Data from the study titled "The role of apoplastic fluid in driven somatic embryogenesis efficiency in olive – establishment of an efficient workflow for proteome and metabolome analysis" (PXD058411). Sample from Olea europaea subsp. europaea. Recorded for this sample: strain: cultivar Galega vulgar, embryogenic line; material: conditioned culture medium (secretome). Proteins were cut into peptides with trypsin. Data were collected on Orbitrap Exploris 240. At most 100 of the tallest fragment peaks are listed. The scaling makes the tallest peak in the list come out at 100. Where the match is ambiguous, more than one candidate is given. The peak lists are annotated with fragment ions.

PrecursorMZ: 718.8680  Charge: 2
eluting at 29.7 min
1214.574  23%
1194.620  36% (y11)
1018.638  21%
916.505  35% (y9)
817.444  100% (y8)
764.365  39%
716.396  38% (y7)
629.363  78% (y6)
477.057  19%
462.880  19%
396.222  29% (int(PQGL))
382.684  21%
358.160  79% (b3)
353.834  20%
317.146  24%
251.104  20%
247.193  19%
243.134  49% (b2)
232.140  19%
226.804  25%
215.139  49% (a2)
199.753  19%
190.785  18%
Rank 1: IEDYVTSPQGLSK, 99%
Explained intensity: 62% | Bonds covered: 6 of 12 | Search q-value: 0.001 | Observed mass: 1435.721 Da | Order taken from the database: I1-E2, P8-K13